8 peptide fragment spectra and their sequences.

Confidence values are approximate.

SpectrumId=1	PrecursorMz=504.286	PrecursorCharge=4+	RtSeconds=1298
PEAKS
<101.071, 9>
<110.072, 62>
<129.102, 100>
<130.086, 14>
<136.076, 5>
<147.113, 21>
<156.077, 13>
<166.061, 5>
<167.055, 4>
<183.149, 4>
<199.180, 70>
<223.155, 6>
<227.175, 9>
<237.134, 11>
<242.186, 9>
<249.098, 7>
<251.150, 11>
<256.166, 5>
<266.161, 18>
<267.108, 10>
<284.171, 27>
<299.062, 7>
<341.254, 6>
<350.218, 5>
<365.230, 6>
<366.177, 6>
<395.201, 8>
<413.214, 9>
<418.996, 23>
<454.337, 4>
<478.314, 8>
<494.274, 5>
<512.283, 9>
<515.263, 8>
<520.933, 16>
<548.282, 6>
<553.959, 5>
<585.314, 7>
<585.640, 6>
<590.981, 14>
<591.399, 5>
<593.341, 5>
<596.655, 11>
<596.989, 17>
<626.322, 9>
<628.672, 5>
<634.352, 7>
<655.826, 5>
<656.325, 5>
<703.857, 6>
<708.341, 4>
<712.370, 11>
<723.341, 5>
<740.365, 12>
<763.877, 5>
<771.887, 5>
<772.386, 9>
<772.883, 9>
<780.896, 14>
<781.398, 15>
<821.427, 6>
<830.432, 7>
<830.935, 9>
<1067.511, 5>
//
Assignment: LIKVHLDKAQQNNVEHK
Reliability: 99%
Other candidates: n/a
Matched intensity: 83%
Protein match: Small ribosomal subunit protein eS7 (RPS7, P62081)
Species: Homo sapiens
Neutral mass: 2013.115 Da
Peak identities: 101.07 = immonium Q, 110.07 = immonium H, 129.10 = y1-H2O, 130.09 = y1-NH3, 147.11 = y1, 199.18 = a2, 223.16 = internal HL-CO, 227.18 = b2, 237.13 = internal VH, 242.19 = internal IK, 249.10 = internal EH-H2O, 251.15 = internal HL, 266.16 = y2-H2O, 267.11 = internal EH, 284.17 = y2, 341.25 = internal IKV, 350.22 = internal VHL, 365.23 = internal KVH, 366.18 = internal HLD, 395.20 = y3-H2O, 413.21 = y3, 454.34 = b4, 478.31 = internal IKVH, 494.27 = y4-H2O, 512.28 = y4, 520.93 = y13 3+, 553.96 = y14 3+, 591.40 = b5, 596.66 = y15 3+, 596.99 = y15 3+ isotope, 626.32 = y5, 634.35 = y16 3+, 655.83 = y11 2+, 656.33 = y11 2+ isotope, 703.86 = y12-NH3 2+, 712.37 = y12 2+, 723.34 = y6-NH3, 740.37 = y6, 771.89 = y13-H2O 2+, 772.39 = y13-NH3 2+, 772.88 = y13-NH3 2+ isotope, 780.90 = y13 2+, 781.40 = y13 2+ isotope, 821.43 = y14-H2O 2+, 830.43 = y14 2+, 830.94 = y14 2+ isotope, 1067.51 = y9

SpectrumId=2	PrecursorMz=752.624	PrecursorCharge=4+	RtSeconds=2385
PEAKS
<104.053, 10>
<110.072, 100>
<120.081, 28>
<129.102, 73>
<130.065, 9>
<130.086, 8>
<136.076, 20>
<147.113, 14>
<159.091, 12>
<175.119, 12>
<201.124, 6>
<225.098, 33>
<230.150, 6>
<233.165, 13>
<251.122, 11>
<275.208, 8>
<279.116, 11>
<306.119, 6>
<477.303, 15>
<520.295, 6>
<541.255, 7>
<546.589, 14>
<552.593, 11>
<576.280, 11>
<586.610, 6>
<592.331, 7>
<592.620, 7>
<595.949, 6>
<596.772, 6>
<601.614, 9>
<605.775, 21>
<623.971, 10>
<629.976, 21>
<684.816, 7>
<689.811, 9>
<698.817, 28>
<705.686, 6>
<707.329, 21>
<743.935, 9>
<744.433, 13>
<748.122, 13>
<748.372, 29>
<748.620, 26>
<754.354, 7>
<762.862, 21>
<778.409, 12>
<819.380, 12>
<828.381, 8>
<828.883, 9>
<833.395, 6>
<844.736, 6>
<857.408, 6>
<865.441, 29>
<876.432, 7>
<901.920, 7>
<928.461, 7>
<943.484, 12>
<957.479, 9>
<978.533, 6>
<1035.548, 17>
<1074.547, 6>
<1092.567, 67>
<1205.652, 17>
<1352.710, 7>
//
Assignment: HSEAATAQREEWKMFIGGLSWDTTKK
Reliability: 99%
Other candidates: n/a
Matched intensity: 76%
Protein match: Heterogeneous nuclear ribonucleoprotein D0 (HNRNPD, Q14103)
Species: Homo sapiens
Neutral mass: 3006.467 Da
Peak identities: 104.05 = immonium M, 110.07 = immonium H, 120.08 = immonium F, 129.10 = y1-H2O, 130.09 = y1-NH3, 147.11 = y1, 159.09 = immonium W, 201.12 = internal LS, 225.10 = b2, 230.15 = y4-H2O 2+, 251.12 = internal MF-CO, 275.21 = y2, 279.12 = internal MF, 477.30 = y4, 520.30 = internal KMFI, 541.26 = b10 2+, 552.59 = b14 3+, 592.33 = y5, 596.77 = b11-H2O 2+, 601.61 = b15 3+, 605.78 = b11 2+, 689.81 = b12-H2O 2+, 698.82 = b12 2+, 748.12 = p-H2O 4+, 748.37 = p-NH3 4+, 748.62 = p-NH3 4+ isotope, 754.35 = b13-NH3 2+, 762.86 = b13 2+, 778.41 = y6, 819.38 = b14-H2O 2+, 828.38 = b14 2+, 828.88 = b14 2+ isotope, 865.44 = y7, 901.92 = b15 2+, 928.46 = y24 3+, 957.48 = y25 3+, 978.53 = y8, 1035.55 = y9, 1092.57 = y10, 1205.65 = y11, 1352.71 = y12

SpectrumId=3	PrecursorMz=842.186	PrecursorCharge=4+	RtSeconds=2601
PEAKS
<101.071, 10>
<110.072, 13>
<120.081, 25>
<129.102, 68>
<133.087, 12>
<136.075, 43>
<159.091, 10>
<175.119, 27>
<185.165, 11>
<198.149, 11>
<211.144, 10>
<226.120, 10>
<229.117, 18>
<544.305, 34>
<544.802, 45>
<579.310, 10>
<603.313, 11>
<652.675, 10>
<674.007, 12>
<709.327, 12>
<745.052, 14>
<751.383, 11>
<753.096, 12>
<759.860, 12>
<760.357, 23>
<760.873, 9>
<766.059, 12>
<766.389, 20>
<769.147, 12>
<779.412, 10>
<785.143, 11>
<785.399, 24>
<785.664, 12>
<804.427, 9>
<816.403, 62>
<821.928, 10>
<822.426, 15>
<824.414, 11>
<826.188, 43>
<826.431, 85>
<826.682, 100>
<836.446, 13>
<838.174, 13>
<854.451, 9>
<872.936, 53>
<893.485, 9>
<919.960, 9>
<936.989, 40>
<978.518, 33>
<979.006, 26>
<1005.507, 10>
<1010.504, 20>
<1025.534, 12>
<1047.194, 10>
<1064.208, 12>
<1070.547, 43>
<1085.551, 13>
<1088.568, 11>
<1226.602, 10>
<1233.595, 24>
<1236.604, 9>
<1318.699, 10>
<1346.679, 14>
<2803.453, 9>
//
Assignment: LDLAGRDLTDYLM(ox)KILTERGYSFTTTAER
Reliability: 90%
Other candidates: n/a
Matched intensity: 35%
Neutral mass: 3364.715 Da
Peak identities: 120.08 = immonium F, 136.08 = immonium Y, 175.12 = y1, 229.12 = b2, 674.01 = y17 3+, 709.33 = y12 2+, 759.86 = y13 2+, 766.06 = y19 3+, 766.39 = y19 3+ isotope, 816.40 = y14 2+, 836.45 = b8-H2O, 854.45 = b8, 872.94 = y15 2+, 936.99 = y16 2+, 1010.50 = y17 2+, 1070.55 = b10, 1233.60 = b11, 1318.70 = a12, 1346.68 = b12

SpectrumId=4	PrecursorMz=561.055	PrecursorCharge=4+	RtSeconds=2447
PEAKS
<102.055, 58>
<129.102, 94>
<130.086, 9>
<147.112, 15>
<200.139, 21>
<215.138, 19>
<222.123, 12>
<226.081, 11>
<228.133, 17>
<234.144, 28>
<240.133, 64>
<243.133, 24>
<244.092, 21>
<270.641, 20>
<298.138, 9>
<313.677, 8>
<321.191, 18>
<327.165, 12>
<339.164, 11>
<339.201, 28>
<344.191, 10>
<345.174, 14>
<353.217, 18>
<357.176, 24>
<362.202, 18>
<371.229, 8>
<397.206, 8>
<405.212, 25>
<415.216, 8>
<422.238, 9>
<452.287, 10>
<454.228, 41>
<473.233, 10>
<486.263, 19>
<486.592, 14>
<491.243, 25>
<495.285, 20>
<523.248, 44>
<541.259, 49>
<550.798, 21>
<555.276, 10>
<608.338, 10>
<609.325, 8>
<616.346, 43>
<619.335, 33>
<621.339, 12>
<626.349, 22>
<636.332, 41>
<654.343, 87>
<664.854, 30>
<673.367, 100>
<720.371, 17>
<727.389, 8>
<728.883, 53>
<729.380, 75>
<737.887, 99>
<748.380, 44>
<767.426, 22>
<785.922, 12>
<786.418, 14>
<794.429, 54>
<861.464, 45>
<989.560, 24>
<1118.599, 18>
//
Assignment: (pyro)-QKVDSLLENLEKIEKEQSK
Reliability: 99%
Other candidates: n/a
Matched intensity: 89%
Neutral mass: 2240.191 Da
Peak identities: 102.06 = immonium E, 129.10 = y1-H2O, 130.09 = y1-NH3, 147.11 = y1, 200.14 = internal NL-CO, 215.14 = internal LE-CO, 222.12 = b2-H2O, 226.08 = internal EN-H2O, 228.13 = internal NL, 234.14 = y2, 240.13 = b2, 243.13 = internal LE, 244.09 = internal EN, 321.19 = b3-H2O, 339.16 = internal LEN-H2O, 339.20 = b3, 344.19 = y3-H2O, 345.17 = y3-NH3, 353.22 = internal LEK-H2O, 357.18 = internal LEN, 362.20 = y3, 371.23 = internal LEK, 415.22 = internal VDSL, 454.23 = b4, 473.23 = y4-H2O, 491.24 = y4, 495.29 = y8 2+, 523.25 = b5-H2O, 541.26 = b5, 550.80 = y9-H2O 2+, 616.35 = y10 2+, 619.34 = y5, 626.35 = a6, 636.33 = b6-H2O, 654.34 = b6, 664.85 = y11-NH3 2+, 673.37 = y11 2+, 728.88 = y12-H2O 2+, 729.38 = y12-NH3 2+, 737.89 = y12 2+, 748.38 = y6, 767.43 = b7, 785.92 = y13-NH3 2+, 786.42 = y13-NH3 2+ isotope, 794.43 = y13 2+, 861.46 = y7, 989.56 = y8, 1118.60 = y9

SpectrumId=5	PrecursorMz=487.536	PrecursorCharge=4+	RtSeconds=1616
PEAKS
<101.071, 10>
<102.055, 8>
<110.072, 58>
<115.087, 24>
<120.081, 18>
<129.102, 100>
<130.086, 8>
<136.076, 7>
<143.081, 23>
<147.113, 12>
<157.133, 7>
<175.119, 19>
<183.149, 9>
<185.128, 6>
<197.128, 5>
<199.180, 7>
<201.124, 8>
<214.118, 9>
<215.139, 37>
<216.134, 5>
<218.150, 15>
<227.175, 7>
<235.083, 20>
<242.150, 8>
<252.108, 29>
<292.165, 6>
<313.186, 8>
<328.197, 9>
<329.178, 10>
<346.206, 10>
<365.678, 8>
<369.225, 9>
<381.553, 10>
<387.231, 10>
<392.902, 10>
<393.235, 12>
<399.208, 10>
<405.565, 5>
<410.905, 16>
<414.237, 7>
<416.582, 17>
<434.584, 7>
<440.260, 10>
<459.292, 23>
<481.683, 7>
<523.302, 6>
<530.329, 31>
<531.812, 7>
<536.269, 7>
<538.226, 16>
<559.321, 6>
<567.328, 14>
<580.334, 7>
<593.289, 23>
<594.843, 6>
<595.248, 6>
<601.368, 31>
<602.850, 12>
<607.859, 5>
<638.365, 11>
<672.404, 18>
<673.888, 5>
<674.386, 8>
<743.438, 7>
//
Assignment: NHKLRVDKAAAAAAALQAK
Reliability: 99%
Other candidates: n/a
Matched intensity: 55%
Protein match: Large ribosomal subunit protein uL4 (RPL4, P36578)
Species: Homo sapiens
Neutral mass: 1946.115 Da
Peak identities: 101.07 = immonium Q, 110.07 = immonium H, 129.10 = y1-H2O, 130.09 = y1-NH3, 147.11 = y1, 201.12 = y2-NH3, 214.12 = internal AAA, 218.15 = y2, 235.08 = b2-NH3, 252.11 = b2, 313.19 = internal ALQ, 328.20 = y7-NH3 2+, 329.18 = y3-NH3, 346.21 = y3, 414.24 = internal VDKA, 459.29 = y4, 523.30 = b9-NH3 2+, 530.33 = y5, 531.81 = b9 2+, 567.33 = b10 2+, 601.37 = y6, 602.85 = b11 2+, 638.37 = b12 2+, 672.40 = y7, 673.89 = b13 2+, 674.39 = b13 2+ isotope, 743.44 = y8

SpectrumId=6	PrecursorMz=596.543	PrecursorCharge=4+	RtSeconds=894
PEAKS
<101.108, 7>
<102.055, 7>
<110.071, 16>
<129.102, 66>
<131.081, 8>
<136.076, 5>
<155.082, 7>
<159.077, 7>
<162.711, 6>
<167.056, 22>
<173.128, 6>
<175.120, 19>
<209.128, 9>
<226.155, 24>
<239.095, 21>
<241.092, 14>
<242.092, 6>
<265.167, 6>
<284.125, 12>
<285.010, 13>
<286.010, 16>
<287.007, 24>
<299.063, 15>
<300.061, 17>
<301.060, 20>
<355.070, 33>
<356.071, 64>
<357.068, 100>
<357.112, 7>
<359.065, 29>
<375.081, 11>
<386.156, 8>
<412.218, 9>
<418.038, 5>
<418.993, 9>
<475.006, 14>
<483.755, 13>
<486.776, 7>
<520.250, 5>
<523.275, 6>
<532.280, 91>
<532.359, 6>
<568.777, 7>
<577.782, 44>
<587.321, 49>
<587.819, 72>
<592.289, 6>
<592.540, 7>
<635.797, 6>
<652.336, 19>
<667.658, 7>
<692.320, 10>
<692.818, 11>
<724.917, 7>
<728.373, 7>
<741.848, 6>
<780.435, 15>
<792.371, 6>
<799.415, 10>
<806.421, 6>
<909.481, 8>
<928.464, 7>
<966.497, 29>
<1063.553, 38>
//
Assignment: KSTPKEETVNDPEEAGHRSGSK
Reliability: 90%
Other candidates: n/a
Matched intensity: 19%
Protein match: Nucleolar protein 56 (NOP56, O00567)
Species: Homo sapiens
Neutral mass: 2382.143 Da
Peak identities: 101.11 = a1, 102.06 = immonium E, 110.07 = immonium H, 129.10 = y1-H2O, 520.25 = y10-H2O 2+, 568.78 = y11-H2O 2+, 577.78 = y11 2+, 592.29 = p-NH3 4+, 592.54 = p-NH3 4+ isotope, 692.32 = y13 2+, 692.82 = y13 2+ isotope, 728.37 = y7, 741.85 = y14 2+, 792.37 = y15 2+, 799.42 = y8, 928.46 = y9

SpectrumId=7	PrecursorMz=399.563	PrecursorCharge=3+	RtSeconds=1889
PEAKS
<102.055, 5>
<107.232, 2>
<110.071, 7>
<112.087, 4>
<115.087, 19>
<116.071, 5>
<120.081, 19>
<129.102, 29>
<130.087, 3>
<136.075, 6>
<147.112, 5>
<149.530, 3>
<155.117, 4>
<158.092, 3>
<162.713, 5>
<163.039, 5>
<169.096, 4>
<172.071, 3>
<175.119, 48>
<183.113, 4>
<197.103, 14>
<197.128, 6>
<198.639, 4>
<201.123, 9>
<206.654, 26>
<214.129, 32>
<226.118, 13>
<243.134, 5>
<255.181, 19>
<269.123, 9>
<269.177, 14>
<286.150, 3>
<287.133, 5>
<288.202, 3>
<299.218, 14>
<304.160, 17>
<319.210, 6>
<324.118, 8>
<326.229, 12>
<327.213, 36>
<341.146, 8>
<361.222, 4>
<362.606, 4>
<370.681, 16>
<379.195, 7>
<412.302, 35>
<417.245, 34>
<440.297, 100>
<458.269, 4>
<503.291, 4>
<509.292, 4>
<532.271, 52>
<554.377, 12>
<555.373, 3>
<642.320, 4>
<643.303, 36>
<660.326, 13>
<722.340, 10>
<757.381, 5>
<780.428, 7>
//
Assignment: GRILPQDLER
Reliability: 99%
Other candidates: n/a
Matched intensity: 67%
Protein match: Surfeit locus protein 6 (SURF6, O75683)
Species: Homo sapiens
Neutral mass: 1195.667 Da
Peak identities: 102.06 = immonium E, 112.09 = immonium R-NH3, 158.09 = y1-NH3, 175.12 = y1, 197.10 = b2-NH3, 214.13 = b2, 226.12 = internal PQ, 243.13 = internal LE, 269.18 = b5 2+, 286.15 = y2-H2O, 287.13 = y2-NH3, 299.22 = a3, 304.16 = y2, 327.21 = b3, 341.15 = internal PQD, 370.68 = y6-NH3 2+, 379.20 = y6 2+, 412.30 = a4, 417.25 = y3, 440.30 = b4, 532.27 = y4, 642.32 = y5-H2O, 643.30 = y5-NH3, 660.33 = y5, 757.38 = y6, 780.43 = b7

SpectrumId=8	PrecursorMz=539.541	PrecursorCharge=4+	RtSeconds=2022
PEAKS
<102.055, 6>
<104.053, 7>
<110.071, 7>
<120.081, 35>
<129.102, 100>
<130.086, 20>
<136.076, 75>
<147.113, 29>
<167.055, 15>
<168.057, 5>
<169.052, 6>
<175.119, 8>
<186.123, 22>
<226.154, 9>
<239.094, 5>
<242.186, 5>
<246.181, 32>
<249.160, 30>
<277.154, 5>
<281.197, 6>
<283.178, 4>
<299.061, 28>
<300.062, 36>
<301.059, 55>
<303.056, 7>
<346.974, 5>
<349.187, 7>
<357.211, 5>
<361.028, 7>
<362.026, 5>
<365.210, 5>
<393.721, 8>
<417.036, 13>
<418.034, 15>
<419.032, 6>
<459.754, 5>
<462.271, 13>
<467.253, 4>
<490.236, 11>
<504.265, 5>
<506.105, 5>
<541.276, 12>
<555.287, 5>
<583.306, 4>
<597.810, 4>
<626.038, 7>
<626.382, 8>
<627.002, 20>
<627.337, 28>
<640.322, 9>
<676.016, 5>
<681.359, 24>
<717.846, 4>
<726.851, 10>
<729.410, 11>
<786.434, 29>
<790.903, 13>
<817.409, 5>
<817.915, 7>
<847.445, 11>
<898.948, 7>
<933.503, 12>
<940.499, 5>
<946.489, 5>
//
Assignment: IYGKLKEENFFGPKEEVK
Reliability: 99%
Other candidates: n/a
Matched intensity: 65%
Protein match: Insulin-like growth factor 2 mRNA-binding protein 1 (IGF2BP1, Q9NZI8)
Species: Homo sapiens
Neutral mass: 2154.135 Da
Peak identities: 102.06 = immonium E, 120.08 = immonium F, 129.10 = y1-H2O, 130.09 = y1-NH3, 136.08 = immonium Y, 147.11 = y1, 186.12 = internal GK, 226.15 = internal PK, 242.19 = internal KL, 246.18 = y2, 249.16 = a2, 277.15 = b2, 283.18 = internal GPK, 349.19 = internal YGK, 357.21 = y3-H2O, 365.21 = y6 2+, 393.72 = y7 2+, 462.27 = b4, 467.25 = y8 2+, 504.27 = y4, 583.31 = internal PKEEV, 597.81 = y10 2+, 627.00 = y16 3+, 627.34 = y16 3+ isotope, 681.36 = y17 3+, 717.85 = y12-H2O 2+, 726.85 = y12 2+, 729.41 = y6, 786.43 = y7, 790.90 = y13 2+, 847.45 = y14 2+, 933.50 = y8, 946.49 = b16-H2O 2+

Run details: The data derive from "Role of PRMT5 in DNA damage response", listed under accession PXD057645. Sample species: Homo sapiens. The study examines PRMT5, a symmetric arginine dimethyltransferase, and its interacting nuclear and mitochondrial proteins in human cells, and evaluates arginine methylation of these partners. The peptides result from digestion with trypsin. MS2 spectra: HCD, acquired on Orbitrap Exploris 240.